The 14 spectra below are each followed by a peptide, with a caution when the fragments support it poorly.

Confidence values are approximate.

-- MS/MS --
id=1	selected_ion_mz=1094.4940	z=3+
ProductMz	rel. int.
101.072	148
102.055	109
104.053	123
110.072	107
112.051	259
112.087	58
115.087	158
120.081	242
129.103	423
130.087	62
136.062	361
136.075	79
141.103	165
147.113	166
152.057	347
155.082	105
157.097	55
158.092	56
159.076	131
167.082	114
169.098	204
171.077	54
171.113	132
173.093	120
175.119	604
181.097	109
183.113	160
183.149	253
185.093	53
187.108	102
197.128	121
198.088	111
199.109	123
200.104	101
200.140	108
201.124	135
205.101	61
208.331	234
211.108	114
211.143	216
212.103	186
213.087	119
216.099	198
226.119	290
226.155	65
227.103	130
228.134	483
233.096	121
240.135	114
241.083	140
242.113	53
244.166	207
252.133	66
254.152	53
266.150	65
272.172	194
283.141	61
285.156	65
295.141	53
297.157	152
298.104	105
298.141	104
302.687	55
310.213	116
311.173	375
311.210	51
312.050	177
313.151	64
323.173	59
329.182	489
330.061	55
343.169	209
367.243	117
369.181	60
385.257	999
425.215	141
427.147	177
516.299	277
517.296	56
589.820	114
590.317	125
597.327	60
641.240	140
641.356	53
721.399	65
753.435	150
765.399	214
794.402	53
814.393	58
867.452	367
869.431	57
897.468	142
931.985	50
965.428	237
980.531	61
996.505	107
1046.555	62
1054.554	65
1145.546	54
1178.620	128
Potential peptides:
1) INTMVDSDAQVLAGAS[Phospho]PGNT[Phospho]PVNDRPDPLR isolated at M+1 (prob. 0.75)
2) INTMVDS[Phospho]DAQVLAGASPGNT[Phospho]PVNDRPDPLR isolated at M+1 (prob. 0.10)
Too few site-determining ions to place the modification firmly.
Marked peaks under the best match: imm. Q 101.072; imm. M 104.053; imm. R-NH3 112.087; y1-NH3 158.092; y1 175.119; int(AGA) 200.104; a2 200.140; b2-NH3 211.108; b2 228.134; b3-H2O 311.173; b3 329.182; y3-H2O 367.243; y3 385.257; y10++ 589.820; y10++ isotope 590.317; y5 597.327; y6 753.435; y14-H3PO4++ 765.399; y14++ 814.393; y10 1178.620

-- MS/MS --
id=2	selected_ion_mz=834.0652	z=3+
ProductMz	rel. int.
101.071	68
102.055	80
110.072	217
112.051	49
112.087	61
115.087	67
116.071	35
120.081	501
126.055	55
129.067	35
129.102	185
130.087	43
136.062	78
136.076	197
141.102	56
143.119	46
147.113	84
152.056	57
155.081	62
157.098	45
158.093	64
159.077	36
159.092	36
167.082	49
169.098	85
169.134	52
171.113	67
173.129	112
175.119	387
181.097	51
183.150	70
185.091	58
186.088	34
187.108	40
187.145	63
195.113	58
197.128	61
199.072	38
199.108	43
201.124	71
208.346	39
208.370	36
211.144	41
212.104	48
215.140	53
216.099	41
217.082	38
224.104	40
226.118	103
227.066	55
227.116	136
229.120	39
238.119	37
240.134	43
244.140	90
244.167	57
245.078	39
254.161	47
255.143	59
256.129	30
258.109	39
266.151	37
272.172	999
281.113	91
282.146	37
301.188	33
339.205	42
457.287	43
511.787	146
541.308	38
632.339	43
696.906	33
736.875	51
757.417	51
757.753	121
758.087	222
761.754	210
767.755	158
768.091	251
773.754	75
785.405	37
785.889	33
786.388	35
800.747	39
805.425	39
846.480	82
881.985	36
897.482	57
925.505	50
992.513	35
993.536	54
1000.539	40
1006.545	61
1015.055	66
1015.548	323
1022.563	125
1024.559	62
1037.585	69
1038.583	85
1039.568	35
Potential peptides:
1) GSPPSSVS[Phospho]PVSMHFPPAPTTPVSR isolated at M+1 (prob. 0.15)
2) GS[Phospho]PPSSVSPVSMHFPPAPTTPVSR isolated at M+1 (prob. 0.10)
3) none of these (prob. 0.75)
Too few site-determining ions to place the modification firmly.
Marked peaks under the best match: imm. H 110.072; imm. R-NH3 112.087; imm. F 120.081; y1-NH3 158.093; y1 175.119; b3-H2O 224.104; y2-H2O 244.140; y10++ 511.787; y5-H2O 541.308; y7 757.417; y9 925.505; y10 1022.563

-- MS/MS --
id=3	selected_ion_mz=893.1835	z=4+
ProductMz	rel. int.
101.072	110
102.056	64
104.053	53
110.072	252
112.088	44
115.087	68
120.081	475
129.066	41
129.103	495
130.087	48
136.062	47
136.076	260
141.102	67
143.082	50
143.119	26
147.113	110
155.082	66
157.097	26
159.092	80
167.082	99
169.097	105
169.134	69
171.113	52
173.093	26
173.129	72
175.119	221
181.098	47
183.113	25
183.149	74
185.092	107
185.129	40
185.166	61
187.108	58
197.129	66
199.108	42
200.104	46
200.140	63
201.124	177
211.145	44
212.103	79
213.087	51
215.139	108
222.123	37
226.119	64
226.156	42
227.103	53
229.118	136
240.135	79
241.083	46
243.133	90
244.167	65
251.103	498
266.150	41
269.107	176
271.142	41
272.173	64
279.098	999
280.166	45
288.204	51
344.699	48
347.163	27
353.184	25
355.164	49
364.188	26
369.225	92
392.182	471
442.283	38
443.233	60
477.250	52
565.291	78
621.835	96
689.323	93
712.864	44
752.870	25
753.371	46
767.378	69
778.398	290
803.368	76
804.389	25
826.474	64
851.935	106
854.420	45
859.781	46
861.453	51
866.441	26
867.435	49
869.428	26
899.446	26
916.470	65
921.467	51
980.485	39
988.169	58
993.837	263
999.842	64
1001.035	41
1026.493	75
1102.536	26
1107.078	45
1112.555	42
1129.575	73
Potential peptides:
1) DYLVPSVEERS[Phospho]PDVAKFPSEIPSQEYRPPR isolated at M+2 (prob. 0.50)
2) DYLVPS[Phospho]VEERSPDVAKFPSEIPSQEYRPPR isolated at M+2 (prob. 0.35)
Too few site-determining ions to place the modification firmly.
Marked peaks under the best match: imm. Q 101.072; imm. E 102.056; imm. R-NH3 112.088; imm. F 120.081; imm. Y 136.076; int(VA-CO) 143.119; int(PS-CO) 157.097; int(PS-H2O) 167.082; int(SV-H2O) 169.097; int(VP-CO) 169.134; int(VA) 171.113; y1 175.119; int(IP-CO) 183.149; int(PS) 185.092; int(SV) 187.108; int(VP) 197.129; int(AK) 200.140; int(VE-CO) 201.124; int(IP) 211.145; int(PD) 213.087; int(EI-CO) 215.139; int(VE) 229.118; int(EI) 243.133; a2 251.103; y2 272.173; b2 279.098; y5++ 344.699; a3 364.188; y3 369.225; b3 392.182; y9++ 565.291; y10++ 621.835; y13++ 778.398; y14++ 851.935; y17++ 1001.035; y26+++ 1026.493; y19++ 1107.078; y9-NH3 1112.555; y9 1129.575

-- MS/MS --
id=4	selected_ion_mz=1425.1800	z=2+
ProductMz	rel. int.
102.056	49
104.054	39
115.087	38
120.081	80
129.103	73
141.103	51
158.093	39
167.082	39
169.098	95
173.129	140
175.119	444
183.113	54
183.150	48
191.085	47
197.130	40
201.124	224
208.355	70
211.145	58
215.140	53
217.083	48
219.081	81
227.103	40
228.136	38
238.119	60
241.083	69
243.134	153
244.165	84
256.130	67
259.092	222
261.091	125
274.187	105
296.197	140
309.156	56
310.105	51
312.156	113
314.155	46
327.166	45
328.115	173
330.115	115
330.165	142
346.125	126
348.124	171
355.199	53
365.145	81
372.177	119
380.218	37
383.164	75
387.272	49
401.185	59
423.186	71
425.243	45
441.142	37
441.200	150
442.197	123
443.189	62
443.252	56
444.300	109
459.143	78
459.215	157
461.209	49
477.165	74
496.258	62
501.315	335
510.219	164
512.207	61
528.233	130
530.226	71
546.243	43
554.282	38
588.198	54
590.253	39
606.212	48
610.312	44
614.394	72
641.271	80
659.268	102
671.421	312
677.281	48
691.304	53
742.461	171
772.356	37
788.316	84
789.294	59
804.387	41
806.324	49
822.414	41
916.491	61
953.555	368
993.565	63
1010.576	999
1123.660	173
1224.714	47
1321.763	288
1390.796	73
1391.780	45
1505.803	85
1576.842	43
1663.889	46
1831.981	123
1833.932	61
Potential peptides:
1) ISIEESMEPASADS[Phospho]PTLGPNAGLGGLVR isolated at M+1 (prob. 0.99)
Marked peaks: imm. E 102.056; imm. M 104.054; int(PA-CO) 141.103; y1-NH3 158.093; int(PA) 169.098; a2 173.129; y1 175.119; b2-H2O 183.113; int(SM-CO) 191.085; int(TL-H2O) 197.130; b2 201.124; int(TL) 215.140; int(ES) 217.083; int(SM) 219.081; int(EP) 227.103; int(GLG) 228.136; int(PAS-H2O) 238.119; int(EE-H2O) 241.083; int(IE) 243.134; int(PAS) 256.130; int(EE) 259.092; int(ME) 261.091; y2 274.187; b3-H2O 296.197; int(SIE-H2O) 312.156; int(PASA) 327.166; int(EES-H2O) 328.115; int(ESM-H2O) 330.115; int(SIE) 330.165; int(EES) 346.125; int(ESM) 348.124; int(IEE) 372.177; y3 387.272; b4-H2O 425.243; int(PASAD) 442.197; b4 443.252; int(EESM) 477.165; y5 501.315; b5-H2O 554.282; y6 614.394; y7 671.421; y8 742.461; b7-H2O 772.356; y20-H3PO4++ 916.491; y10 953.555; y11 1010.576; y12 1123.660; y13 1224.714; y14 1321.763; y16-H3PO4 1505.803; y17-H3PO4 1576.842; y18-H3PO4 1663.889; y20-H3PO4 1831.981

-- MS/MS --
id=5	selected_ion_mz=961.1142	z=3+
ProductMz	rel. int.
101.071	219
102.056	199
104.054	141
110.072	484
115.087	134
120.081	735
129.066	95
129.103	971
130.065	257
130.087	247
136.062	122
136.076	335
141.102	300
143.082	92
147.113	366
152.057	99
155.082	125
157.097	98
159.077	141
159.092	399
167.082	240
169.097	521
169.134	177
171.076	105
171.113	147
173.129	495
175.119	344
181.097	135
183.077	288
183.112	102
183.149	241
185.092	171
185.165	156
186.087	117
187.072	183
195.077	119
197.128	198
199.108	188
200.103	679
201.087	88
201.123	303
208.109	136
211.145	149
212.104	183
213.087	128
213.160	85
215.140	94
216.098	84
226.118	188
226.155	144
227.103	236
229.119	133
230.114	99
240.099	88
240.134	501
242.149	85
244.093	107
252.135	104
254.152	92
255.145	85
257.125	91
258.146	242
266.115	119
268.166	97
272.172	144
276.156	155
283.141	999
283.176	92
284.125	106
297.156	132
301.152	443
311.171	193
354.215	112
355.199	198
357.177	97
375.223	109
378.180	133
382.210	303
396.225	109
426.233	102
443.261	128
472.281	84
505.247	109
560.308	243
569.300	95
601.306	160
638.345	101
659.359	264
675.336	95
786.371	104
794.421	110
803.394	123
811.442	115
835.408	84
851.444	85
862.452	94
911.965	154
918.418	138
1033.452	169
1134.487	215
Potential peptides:
1) AQTVPEKAWS[Phospho]IGVGELTDDQDGQVEK isolated at M+1 (prob. 0.90)
Marked peaks: imm. Q 101.071; imm. E 102.056; y1-H2O 129.103; y1-NH3 130.087; y1 147.113; imm. W 159.092; b2-NH3 183.077; b2 200.103; y2-H2O 258.146; y2 276.156; b3-H2O 283.141; b3-NH3 284.125; b3 301.152; int(PEK) 355.199; int(QVE) 357.177; y3 375.223; b4-H2O 382.210; int(QTVP) 426.233; y5 560.308; y6 675.336; y7-NH3 786.371; y7 803.394; y8 918.418; y9 1033.452; y10 1134.487

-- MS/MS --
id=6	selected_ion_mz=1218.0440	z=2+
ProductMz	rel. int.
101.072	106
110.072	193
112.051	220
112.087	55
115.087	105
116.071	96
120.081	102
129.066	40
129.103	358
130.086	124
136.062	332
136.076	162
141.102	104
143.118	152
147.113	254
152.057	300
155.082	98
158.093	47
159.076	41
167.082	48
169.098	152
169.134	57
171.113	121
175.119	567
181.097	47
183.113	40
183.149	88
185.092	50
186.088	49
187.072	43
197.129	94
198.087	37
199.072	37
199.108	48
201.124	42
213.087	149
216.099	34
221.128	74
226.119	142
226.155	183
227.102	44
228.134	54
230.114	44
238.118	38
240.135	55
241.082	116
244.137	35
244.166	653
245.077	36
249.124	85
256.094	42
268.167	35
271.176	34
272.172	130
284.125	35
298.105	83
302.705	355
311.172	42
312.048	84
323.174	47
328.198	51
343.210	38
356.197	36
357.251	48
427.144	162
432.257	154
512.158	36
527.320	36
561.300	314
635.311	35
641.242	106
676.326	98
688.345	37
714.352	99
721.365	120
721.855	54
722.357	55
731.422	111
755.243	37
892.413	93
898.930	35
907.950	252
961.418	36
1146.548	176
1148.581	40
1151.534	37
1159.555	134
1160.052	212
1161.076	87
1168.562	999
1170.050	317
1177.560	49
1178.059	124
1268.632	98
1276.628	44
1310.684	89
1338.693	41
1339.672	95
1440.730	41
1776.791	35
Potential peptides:
1) TFASDLASTPERVS[Phospho]SEDESAVR isolated at M+1 (prob. 0.85)
2) TFASDLASTPERVSS[Phospho]EDESAVR isolated at M+1 (prob. 0.10)
Too few site-determining ions to place the modification firmly.
Marked peaks under the best match: imm. R-NH3 112.087; imm. F 120.081; y1-NH3 158.093; y1 175.119; a2 221.128; b2 249.124; y3-NH3 328.198; y4 432.257; y5 561.300; b6 635.311; y6 676.326; b13++ 688.345; y13-H3PO4++ 721.855; y13-H3PO4++ isotope 722.357; y17-H3PO4++ 907.950; y9-H3PO4 961.418; parent-H3PO4++ 1168.562; b12 1276.628

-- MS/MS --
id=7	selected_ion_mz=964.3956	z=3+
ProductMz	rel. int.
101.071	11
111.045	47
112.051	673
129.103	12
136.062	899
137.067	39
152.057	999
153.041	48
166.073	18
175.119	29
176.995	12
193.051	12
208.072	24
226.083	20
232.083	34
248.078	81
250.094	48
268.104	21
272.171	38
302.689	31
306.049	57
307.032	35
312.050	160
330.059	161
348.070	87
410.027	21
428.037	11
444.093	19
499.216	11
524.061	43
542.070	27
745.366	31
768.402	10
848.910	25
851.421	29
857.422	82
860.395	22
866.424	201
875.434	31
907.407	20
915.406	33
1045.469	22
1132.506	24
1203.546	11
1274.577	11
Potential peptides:
1) QTSQAAAS[Phospho]NPTS[Phospho]PSQAASGQDGNNSTPR isolated at M+1 (prob. 0.30)
2) QTS[Phospho]QAAASNPTS[Phospho]PSQAASGQDGNNSTPR isolated at M+1 (prob. 0.10)
3) QT[Phospho]SQAAASNPTS[Phospho]PSQAASGQDGNNSTPR isolated at M+1 (prob. 0.10)
4) QTSQAAASNPTS[Phospho]PS[Phospho]QAASGQDGNNSTPR isolated at M+1 (prob. 0.05)
5) none of these (prob. 0.45)
Too few site-determining ions to place the modification firmly.
Marked peaks under the best match: a1 101.071; y1 175.119; y2 272.171; b5-NH3 499.216; y7 745.366; y8 860.395; y10 1045.469; y11 1132.506; y12 1203.546; y13 1274.577

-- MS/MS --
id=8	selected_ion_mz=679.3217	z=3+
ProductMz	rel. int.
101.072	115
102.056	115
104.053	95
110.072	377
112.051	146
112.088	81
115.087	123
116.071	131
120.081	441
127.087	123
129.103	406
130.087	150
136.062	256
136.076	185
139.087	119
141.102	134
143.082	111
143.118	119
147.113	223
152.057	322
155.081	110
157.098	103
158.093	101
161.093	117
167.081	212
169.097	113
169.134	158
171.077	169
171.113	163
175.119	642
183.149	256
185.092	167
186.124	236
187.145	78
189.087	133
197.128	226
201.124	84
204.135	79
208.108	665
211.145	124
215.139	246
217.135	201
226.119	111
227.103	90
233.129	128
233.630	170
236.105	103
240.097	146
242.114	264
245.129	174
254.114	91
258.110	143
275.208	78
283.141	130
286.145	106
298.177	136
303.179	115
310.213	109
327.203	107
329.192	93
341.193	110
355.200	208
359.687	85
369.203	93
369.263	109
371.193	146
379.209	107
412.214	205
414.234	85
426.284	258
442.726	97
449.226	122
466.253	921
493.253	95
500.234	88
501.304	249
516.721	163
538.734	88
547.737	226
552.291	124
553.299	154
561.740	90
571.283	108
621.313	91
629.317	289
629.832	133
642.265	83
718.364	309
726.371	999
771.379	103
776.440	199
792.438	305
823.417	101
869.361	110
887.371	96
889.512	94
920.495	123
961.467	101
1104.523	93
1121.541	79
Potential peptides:
1) RLVGPPGDAGNTT[Phospho]PQNGFR isolated at M+2 (prob. 0.65)
2) RLVGPPGDAGNT[Phospho]TPQNGFR isolated at M+2 (prob. 0.20)
3) RLVGPPGDAGN[Deamidated]T[Phospho]TPQNGFR isolated at M+1 (prob. 0.10)
Marked peaks under the best match: imm. Q 101.072; imm. R-NH3 112.088; imm. F 120.081; b2-NH3++ 127.087; y1-NH3 158.093; y1 175.119; y6++ 359.687; b3 369.263; y3 379.209; b4 426.284; y4 493.253; y5 621.313; y6 718.364; b8 792.438; b10 920.495

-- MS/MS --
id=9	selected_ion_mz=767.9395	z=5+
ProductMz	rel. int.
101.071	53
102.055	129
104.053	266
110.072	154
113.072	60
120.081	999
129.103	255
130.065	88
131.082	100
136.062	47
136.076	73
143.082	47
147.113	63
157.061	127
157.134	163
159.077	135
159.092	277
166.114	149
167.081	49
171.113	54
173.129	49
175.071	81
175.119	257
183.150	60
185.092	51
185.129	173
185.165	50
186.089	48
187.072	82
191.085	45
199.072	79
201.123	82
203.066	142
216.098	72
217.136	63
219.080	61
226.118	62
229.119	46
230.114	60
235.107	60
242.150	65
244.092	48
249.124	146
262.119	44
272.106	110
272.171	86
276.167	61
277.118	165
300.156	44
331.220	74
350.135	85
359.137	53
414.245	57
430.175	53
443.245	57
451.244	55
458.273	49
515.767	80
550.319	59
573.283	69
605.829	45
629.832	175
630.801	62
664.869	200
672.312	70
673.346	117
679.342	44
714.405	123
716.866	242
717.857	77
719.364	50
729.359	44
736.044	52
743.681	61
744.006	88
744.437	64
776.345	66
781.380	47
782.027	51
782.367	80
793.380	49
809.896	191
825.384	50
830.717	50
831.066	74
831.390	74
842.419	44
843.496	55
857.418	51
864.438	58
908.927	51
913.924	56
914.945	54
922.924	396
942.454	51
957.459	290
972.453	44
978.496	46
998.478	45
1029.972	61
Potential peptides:
1) ASMSAIANKFQDNEDAEPS[Phospho]EGESSPFEEVSRPAAR isolated at M+2 (prob. 0.90)
Marked peaks: imm. Q 101.071; imm. E 102.055; imm. M 104.053; imm. F 120.081; a2 131.082; b2 159.077; y1 175.119; a3 262.119; b3-H2O 272.106; b4-H2O 359.137; y4 414.245; b5-H2O 430.175; y8++ 443.245; y11++ 629.832; y12++ 673.346; y13++ 716.866; y21+++ 776.345; y14++ 781.380; y15++ 809.896; b9-NH3 857.418; y17-H3PO4++ 908.927; y18-H3PO4++ 957.459

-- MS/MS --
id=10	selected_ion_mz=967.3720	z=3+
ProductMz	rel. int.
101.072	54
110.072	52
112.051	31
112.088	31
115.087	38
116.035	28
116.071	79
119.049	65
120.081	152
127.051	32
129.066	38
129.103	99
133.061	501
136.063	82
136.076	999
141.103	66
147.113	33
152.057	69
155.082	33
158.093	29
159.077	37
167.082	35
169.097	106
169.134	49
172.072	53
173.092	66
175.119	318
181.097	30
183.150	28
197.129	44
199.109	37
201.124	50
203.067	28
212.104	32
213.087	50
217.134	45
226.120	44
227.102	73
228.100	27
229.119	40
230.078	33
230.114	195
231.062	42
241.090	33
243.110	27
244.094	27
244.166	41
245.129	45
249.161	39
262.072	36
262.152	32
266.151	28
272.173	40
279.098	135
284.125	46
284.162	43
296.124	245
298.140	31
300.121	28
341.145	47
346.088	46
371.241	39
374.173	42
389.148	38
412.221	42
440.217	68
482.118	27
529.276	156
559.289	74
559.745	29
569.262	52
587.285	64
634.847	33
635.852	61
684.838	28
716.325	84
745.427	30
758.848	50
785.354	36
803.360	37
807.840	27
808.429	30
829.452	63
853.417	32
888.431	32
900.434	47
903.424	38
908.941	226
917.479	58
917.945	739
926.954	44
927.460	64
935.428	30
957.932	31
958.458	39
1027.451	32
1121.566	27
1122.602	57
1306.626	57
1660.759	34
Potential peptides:
1) FPEGGVESSGNGGAGNS[Phospho]FGDAGNDDDLYN isolated at M+1 (prob. 0.80)
2) none of these (prob. 0.20)
Marked peaks: y1-NH3 116.035; imm. F 120.081; y1 133.061; imm. Y 136.076; a2 217.134; int(AGN) 243.110; int(EGG) 244.094; b2 245.129; y2-NH3 279.098; int(PEG) 284.125; y2 296.124; int(PEGG) 341.145; int(DDD) 346.088; b3 374.173; int(PEGGV) 440.217; a6 559.289; int(PEGGVE) 569.262; b6 587.285; b7 716.325; b8-H2O 785.354; b8 803.360

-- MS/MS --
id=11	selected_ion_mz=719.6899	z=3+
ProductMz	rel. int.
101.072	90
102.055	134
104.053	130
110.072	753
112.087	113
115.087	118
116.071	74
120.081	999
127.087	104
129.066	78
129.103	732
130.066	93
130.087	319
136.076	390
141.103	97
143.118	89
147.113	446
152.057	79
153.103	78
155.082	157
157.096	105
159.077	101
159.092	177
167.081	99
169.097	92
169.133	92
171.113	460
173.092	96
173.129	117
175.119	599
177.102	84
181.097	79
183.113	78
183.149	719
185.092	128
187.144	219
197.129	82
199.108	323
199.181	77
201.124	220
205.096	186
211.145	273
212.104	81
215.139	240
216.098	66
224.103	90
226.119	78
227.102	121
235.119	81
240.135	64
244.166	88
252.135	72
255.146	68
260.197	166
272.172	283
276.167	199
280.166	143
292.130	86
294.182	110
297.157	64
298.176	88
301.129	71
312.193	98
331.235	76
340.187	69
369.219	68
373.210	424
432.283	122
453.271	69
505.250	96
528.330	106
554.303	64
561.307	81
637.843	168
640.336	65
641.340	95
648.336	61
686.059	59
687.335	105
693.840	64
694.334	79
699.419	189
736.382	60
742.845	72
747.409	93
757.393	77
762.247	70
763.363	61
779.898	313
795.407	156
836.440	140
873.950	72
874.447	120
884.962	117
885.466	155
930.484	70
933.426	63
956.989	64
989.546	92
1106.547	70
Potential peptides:
1) TPLSAASVRS[Phospho]PFDWETALK isolated at M+1 (prob. 0.65)
2) TPLS[Phospho]AASVRSPFDWETALK isolated at M+1 (prob. 0.20)
3) TPLSAAS[Phospho]VRSPFDWETALK isolated at M+1 (prob. 0.10)
Too few site-determining ions to place the modification firmly.
Marked peaks under the best match: imm. E 102.055; imm. R-NH3 112.087; imm. F 120.081; y1-H2O 129.103; y1-NH3 130.087; y1 147.113; imm. W 159.092; a2 171.113; b2-H2O 181.097; b2 199.108; y2 260.197; int(PLS-H2O) 280.166; b3-H2O 294.182; int(PLS) 298.176; b3 312.193; y3 331.235; y4 432.283; y8++ 505.250; y6 747.409; y16-H3PO4++ 873.950; y16-H3PO4++ isotope 874.447; y17-H3PO4++ 930.484; y9 1106.547

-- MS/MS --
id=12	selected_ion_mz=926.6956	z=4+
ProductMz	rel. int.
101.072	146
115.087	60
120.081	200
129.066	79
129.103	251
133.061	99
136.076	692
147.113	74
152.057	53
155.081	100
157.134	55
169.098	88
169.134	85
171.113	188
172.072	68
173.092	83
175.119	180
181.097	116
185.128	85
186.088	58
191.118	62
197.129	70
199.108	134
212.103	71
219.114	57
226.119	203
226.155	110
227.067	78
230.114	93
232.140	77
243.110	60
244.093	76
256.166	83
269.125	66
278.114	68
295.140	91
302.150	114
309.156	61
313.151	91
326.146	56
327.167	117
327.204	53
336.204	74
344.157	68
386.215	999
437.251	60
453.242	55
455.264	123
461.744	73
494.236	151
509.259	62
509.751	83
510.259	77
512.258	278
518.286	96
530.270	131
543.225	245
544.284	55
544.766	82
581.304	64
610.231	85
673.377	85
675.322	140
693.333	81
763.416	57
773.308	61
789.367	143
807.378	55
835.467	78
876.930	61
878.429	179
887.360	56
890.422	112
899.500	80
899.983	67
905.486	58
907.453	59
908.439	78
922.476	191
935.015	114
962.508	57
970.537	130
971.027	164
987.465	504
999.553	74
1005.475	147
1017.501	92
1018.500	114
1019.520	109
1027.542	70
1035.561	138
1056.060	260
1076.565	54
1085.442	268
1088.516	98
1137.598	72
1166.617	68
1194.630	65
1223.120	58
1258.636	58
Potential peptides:
1) KPQTPQGGAGLPGRPVQQAAGGGYGGGATPTNYGS[Phospho]PGGR isolated at M+2 (prob. 0.80)
2) KPQTPQGGAGLPGRPVQQAAGGGYGGGATPT[Phospho]NYGSPGGR isolated at M+2 (prob. 0.15)
Too few site-determining ions to place the modification firmly.
Marked peaks under the best match: imm. Q 101.072; int(GA) 129.066; imm. Y 136.076; int(PG) 155.081; b3-NH3++ 169.098; int(PV-CO) 169.134; int(GL) 171.113; int(GGG) 172.072; int(AT) 173.092; y1 175.119; int(TP-H2O) 181.097; int(QG) 186.088; int(PV) 197.129; int(TP) 199.108; int(PGG) 212.103; int(PQ) 226.119; b2 226.155; int(QT) 230.114; y2 232.140; int(QGG) 243.110; int(NY) 278.114; int(PTN-H2O) 295.140; int(PQT-H2O) 309.156; int(PTN) 313.151; int(PQT) 327.167; b3-H2O 336.204; y4 386.215; b4-H2O 437.251; b4 455.264; b10++ 461.744; y10-H3PO4++ 494.236; y6-H3PO4 512.258; b11++ 518.286; y10++ 543.225; y11-H3PO4++ 544.766; y6 610.231; b14++ 673.377; y7-H3PO4 675.322; y7 773.308; y8-H3PO4 789.367; b17++ 835.467; y9-H3PO4 890.422; b18++ 899.500; b10 922.476; b19++ 935.015; b20++ 970.537; y10-H3PO4 987.465; b22++ 1027.542; b11 1035.561; b23++ 1056.060; y10 1085.442; y11-H3PO4 1088.516; b24++ 1137.598; b26++ 1194.630; b27++ 1223.120; b28++ 1258.636

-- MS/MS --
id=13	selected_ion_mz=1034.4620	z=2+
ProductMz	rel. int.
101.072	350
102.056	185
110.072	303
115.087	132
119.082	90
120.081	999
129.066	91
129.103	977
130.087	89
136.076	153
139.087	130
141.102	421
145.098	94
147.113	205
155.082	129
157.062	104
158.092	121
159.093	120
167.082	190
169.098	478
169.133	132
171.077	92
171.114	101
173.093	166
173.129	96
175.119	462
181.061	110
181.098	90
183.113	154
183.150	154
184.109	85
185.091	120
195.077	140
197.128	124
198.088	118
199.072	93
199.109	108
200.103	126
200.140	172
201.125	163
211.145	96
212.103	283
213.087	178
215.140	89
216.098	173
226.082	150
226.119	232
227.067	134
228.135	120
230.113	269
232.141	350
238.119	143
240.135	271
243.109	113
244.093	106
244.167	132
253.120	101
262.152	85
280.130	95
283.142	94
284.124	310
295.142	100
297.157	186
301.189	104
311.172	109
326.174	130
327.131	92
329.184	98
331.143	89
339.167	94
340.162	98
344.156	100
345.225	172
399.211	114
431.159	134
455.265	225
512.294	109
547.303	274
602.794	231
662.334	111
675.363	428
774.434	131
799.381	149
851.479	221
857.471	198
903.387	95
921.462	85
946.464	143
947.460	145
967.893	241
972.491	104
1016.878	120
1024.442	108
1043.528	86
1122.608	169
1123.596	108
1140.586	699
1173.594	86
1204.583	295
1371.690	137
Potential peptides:
1) GGSQANT[Phospho]PTNLFHDAGLMR isolated at M+1 (prob. 0.50)
2) GGS[Phospho]QANTPTNLFHDAGLMR isolated at M+1 (prob. 0.15)
3) none of these (prob. 0.35)
Too few site-determining ions to place the modification firmly.
Marked peaks under the best match: imm. Q 101.072; imm. H 110.072; imm. F 120.081; y1-NH3 158.092; y1 175.119; y5 547.303; y6 662.334; y7 799.381; y8 946.464; y8 isotope 947.460; y10 1173.594; y12 1371.690

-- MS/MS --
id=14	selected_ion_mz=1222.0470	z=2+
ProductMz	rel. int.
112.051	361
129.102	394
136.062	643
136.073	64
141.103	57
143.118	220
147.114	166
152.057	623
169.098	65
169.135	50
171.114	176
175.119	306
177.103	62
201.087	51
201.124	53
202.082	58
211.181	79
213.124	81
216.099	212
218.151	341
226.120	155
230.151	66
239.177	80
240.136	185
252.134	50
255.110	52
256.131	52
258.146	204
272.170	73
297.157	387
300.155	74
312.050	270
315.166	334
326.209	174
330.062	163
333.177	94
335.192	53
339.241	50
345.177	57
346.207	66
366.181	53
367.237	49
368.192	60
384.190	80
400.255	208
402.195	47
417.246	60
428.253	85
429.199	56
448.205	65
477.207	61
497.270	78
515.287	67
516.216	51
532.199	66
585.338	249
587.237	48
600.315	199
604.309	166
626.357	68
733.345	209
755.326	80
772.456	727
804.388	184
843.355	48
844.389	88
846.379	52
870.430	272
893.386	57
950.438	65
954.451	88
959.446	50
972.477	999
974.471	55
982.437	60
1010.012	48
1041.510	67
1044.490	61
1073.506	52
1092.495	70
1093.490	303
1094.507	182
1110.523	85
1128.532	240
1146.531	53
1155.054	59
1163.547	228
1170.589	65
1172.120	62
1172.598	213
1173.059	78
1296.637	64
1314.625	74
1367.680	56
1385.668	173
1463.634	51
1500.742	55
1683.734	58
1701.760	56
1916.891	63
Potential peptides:
1) GLSGLSQSNDASVSS[Phospho]PAAERDDAK isolated at M+1 (prob. 0.90)
Marked peaks: y1-H2O 129.102; a2 143.118; y1 147.114; b2 171.114; y2-NH3 201.124; y2 218.151; a3 230.151; b3-H2O 240.136; b3 258.146; b4-H2O 297.157; b4 315.166; y3 333.177; int(SGLS) 345.177; a5 400.255; b5 428.253; y4 448.205; b6-H2O 497.270; b6 515.287; y5 604.309; y6 733.345; y7 804.388; b10 959.446; y9 972.477; y10-H3PO4 1041.510; y11-H3PO4 1128.532; y13-H3PO4 1314.625; y14-H3PO4 1385.668; y17-H3PO4 1701.760; y19-H3PO4 1916.891

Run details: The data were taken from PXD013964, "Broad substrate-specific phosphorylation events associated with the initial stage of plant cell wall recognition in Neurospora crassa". Sample origin: Neurospora crassa. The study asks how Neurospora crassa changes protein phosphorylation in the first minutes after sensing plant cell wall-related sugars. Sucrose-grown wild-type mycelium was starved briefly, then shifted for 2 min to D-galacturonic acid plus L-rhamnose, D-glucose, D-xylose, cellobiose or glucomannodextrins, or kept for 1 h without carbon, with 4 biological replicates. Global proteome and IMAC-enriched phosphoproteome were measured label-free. Digestion protease: trypsin. Mass spectrometer: Q Exactive.